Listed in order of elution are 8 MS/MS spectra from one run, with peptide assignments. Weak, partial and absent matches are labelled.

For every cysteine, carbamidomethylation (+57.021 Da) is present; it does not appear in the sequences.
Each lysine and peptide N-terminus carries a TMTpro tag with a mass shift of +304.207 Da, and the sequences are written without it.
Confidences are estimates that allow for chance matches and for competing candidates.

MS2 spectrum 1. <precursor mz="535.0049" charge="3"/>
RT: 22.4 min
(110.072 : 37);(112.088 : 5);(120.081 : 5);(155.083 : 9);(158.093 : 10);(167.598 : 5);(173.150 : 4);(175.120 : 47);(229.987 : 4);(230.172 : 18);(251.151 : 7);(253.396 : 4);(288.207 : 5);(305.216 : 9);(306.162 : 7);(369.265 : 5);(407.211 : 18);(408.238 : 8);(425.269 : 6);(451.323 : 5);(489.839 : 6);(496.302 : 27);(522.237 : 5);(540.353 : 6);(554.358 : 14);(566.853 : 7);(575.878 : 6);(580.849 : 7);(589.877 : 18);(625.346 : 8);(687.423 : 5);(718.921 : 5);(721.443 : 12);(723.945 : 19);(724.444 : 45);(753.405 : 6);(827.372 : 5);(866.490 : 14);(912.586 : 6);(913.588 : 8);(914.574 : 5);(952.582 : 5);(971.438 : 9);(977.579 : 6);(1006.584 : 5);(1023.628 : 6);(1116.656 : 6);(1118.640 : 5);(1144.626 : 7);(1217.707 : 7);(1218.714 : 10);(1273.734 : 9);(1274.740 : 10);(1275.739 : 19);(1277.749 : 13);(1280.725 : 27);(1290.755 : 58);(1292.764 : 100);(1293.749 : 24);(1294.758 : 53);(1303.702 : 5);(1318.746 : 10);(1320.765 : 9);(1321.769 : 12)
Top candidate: KLQEAHLR
Confidence in the match: 0.99
PTMs: only the fixed ones
Cleavages seen: 7 of 7
Order taken from the database: none
Fragment annotation:
y1	175.120
y2	288.207
y3	425.269
y4	496.302
y5	625.346
y6	753.405
y7	866.490
b1++	369.265
b3++	489.839
b4++	554.358
b5++	589.877
y1-NH3	158.093
y3-NH3	408.238
immonium H	110.072
immonium R-NH3	112.088
whole tag	305.216

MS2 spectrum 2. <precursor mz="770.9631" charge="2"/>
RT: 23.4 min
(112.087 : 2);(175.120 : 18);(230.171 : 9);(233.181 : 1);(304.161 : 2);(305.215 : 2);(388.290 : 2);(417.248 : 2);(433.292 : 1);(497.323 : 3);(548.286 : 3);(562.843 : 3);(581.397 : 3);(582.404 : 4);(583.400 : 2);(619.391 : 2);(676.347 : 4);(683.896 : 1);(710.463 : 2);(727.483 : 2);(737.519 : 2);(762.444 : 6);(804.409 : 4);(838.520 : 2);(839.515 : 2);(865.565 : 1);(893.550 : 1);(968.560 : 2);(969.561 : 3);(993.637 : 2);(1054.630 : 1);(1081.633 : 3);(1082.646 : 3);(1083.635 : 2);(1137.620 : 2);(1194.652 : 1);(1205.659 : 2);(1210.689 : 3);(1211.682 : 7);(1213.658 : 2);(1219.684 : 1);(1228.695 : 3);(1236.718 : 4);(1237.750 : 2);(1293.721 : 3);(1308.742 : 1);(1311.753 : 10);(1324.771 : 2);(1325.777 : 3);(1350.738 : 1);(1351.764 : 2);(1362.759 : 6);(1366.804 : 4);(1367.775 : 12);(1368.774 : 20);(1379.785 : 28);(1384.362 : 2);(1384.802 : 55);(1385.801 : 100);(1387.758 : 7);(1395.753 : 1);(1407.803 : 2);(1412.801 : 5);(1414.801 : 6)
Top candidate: KQQMLER
Confidence in the match: 0.90
PTMs: only the fixed ones
Cleavages seen: 6 of 6
Order taken from the database: none
Fragment annotation:
y1	175.120
y2	304.161
y3	417.248
y4	548.286
y5	676.347
y6	804.409
b1	737.519
b2	865.565
b3	993.637
b4++	562.843
b5	1237.750
b5++	619.391
b6	1366.804
b6++	683.896
p-NH3++	762.444
immonium R-NH3	112.087
whole tag	305.215

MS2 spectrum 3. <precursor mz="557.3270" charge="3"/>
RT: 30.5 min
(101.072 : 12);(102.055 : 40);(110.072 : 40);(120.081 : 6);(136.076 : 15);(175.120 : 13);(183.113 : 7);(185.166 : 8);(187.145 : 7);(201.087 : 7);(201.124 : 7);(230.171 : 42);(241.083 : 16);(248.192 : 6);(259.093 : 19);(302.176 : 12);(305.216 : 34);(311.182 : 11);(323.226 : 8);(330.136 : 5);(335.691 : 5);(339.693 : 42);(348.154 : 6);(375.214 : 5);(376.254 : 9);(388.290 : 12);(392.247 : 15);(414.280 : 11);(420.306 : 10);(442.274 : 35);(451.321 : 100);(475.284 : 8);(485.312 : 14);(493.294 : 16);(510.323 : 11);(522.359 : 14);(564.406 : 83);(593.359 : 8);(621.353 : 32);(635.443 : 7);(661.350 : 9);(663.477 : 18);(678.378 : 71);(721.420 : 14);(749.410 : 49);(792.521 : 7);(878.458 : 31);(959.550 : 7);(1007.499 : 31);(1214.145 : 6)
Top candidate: STQGAEEVLK
Confidence in the match: 0.99
PTMs: only the fixed ones
Cleavages seen: 9 of 9
Order taken from the database: none
Fragment annotation:
y1	451.321
y2	564.406
y3	663.477
y4	792.521
b1	392.247
b2	493.294
b3	621.353
b4	678.378
b5	749.410
b6	878.458
b7	1007.499
b2-H2O	475.284
b4-NH3	661.350
a3	593.359
a5	721.420
int. AE	201.087
int. EE-H2O	241.083
int. EE	259.093
immonium Q	101.072
immonium E	102.055
whole tag	305.216

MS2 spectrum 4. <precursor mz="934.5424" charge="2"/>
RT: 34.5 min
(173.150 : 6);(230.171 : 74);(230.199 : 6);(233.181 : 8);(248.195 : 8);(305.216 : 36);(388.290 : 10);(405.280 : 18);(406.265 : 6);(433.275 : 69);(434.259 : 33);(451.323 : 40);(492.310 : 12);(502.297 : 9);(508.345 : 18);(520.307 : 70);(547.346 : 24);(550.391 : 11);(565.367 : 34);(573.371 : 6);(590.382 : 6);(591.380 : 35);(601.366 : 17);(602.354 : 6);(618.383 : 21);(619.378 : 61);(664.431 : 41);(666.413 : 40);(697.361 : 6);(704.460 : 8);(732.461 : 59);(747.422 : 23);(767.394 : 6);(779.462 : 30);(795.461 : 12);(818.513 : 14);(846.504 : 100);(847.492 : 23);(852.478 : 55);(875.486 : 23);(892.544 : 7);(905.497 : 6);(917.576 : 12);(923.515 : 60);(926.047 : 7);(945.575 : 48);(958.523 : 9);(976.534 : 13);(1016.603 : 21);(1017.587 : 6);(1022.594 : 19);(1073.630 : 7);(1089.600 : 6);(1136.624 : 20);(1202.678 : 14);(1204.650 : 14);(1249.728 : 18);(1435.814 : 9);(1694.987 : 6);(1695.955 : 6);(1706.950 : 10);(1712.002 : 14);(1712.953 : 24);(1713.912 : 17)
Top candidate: QSVLNVAGETGGK
Confidence in the match: 0.99
PTMs: only the fixed ones
Cleavages seen: 12 of 12
Order taken from the database: none
Fragment annotation:
y1	451.323
y2	508.345
y3	565.367
y4	666.413
y5	795.461
y6	852.478
y7	923.515
y8	1022.594
y9	1136.624
y10	1249.728
y12	1435.814
b1	433.275
b2	520.307
b3	619.378
b4	732.461
b5	846.504
b6	945.575
b7	1016.603
b8	1073.630
b9	1202.678
y7-H2O	905.497
b2-H2O	502.297
b3-H2O	601.366
b3-NH3	602.354
a1	405.280
a2	492.310
a3	591.380
a5	818.513
a6	917.576
whole tag	305.216

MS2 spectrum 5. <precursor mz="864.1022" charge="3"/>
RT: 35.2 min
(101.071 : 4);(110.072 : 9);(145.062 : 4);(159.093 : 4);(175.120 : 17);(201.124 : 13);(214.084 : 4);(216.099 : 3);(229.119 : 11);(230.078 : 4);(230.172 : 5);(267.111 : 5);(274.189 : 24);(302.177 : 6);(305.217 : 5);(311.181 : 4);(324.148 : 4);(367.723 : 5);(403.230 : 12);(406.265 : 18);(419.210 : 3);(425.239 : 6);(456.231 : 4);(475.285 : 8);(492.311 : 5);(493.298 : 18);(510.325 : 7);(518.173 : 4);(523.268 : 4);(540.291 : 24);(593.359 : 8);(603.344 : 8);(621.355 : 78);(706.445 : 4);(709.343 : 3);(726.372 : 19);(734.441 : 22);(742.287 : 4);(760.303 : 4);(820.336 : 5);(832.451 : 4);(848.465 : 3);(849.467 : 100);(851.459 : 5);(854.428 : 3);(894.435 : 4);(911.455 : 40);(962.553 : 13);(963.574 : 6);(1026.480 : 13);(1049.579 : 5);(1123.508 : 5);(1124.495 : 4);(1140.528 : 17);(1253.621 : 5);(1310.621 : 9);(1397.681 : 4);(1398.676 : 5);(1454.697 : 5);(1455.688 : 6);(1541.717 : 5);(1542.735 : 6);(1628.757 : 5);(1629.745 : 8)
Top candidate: TSQIDISSGSGLNDGQWHEVR
Confidence in the match: 0.99
PTMs: only the fixed ones
Cleavages seen: 19 of 20
Order taken from the database: G9-S10
Fragment annotation:
y1	175.120
y2	274.189
y3	403.230
y4	540.291
y5	726.372
y6	854.428
y7	911.455
y7++	456.231
y8	1026.480
y9	1140.528
y10	1253.621
y11	1310.621
y13	1454.697
y14	1541.717
y15	1628.757
b1	406.265
b2	493.298
b3	621.355
b4	734.441
b5	849.467
b6	962.553
b7	1049.579
y4-NH3	523.268
y5-NH3	709.343
y6-NH3++	419.210
y7-NH3	894.435
y9-NH3	1123.508
b2-H2O	475.285
b3-H2O	603.344
b5-NH3	832.451
a3	593.359
a4	706.445
int. SG	145.062
int. IS	201.124
int. SQ	216.099
int. ID	229.119
int. ND	230.078
int. HE	267.111
int. WH	324.148
immonium Q	101.071
immonium H	110.072
immonium W	159.093
whole tag	305.217

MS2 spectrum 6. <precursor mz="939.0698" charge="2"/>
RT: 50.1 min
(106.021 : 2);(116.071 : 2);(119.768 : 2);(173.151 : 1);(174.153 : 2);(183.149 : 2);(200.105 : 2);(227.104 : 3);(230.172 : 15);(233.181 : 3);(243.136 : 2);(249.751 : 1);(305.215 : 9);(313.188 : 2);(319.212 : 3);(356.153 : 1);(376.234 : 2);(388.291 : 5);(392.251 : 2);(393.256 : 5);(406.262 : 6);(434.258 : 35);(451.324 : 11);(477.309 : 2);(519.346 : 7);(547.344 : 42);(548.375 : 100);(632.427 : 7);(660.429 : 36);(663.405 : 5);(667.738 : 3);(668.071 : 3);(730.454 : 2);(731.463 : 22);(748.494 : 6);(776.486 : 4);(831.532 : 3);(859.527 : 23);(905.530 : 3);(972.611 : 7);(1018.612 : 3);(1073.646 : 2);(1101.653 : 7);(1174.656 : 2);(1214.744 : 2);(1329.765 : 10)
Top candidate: ELIAQLELDPK
Confidence in the match: 0.99
PTMs: only the fixed ones
Cleavages seen: 10 of 10
Order taken from the database: none
Fragment annotation:
y1	451.324
y2	548.375
y3	663.405
y4	776.486
y5	905.530
y6	1018.612
b1	434.258
b2	547.344
b3	660.429
b4	731.463
b5	859.527
b6	972.611
b7	1101.653
b8	1214.744
b9	1329.765
a1	406.262
a2	519.346
a3	632.427
a5	831.532
int. AQ	200.105
int. LE	243.136
int. IAQ	313.188
whole tag	305.215

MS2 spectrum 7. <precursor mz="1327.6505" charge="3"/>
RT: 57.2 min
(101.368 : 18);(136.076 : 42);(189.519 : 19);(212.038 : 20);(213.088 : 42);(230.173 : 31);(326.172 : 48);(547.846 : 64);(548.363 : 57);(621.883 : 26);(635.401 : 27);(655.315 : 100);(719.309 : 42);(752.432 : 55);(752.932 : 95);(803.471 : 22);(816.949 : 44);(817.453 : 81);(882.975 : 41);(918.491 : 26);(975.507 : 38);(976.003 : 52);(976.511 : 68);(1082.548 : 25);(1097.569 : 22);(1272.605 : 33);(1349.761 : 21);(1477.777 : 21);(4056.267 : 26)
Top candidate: KTQQFFDEMADPDLLEESSSLLEPNEM[+15.9949]GR
Confidence in the match: 0.60
Fragment annotation:
y6	719.309
b4++	547.846
b7++	752.432
b8++	816.949
b11++	975.507
y6-CH4SO	655.315
int. PDL	326.172
b7++ M+1	752.932
b8++ M+1	817.453
b11++ M+1	976.003
b11++ M+2	976.511

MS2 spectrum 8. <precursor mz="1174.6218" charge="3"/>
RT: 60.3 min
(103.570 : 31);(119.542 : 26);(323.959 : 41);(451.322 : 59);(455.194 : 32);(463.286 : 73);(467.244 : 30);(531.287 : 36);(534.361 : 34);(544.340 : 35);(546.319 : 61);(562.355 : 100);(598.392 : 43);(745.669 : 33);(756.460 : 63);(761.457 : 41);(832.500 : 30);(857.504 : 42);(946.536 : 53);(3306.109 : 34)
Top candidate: GPSPLTM[+15.9949]GAQDTLPVAAAFTETVNAYFK
Confidence in the match: 0.90
PTMs: oxidation on M7
Cleavages seen: 8 of 27
Order taken from the database: G1-S3, P4-L5, M7-V23
Fragment annotation:
y1	451.322
y2	598.392
y3	761.457
y4	832.500
y5	946.536
b3	546.319
b5	756.460
b6	857.504

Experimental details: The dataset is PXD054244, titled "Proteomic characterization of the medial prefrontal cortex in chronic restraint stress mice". Material from Mus musculus was analysed. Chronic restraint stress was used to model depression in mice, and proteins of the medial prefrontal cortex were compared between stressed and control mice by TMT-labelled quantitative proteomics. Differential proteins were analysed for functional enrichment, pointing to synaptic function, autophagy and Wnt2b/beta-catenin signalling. Experimental condition: material: medial prefrontal cortex. Cleaved with trypsin. Data were collected on Orbitrap Fusion Lumos.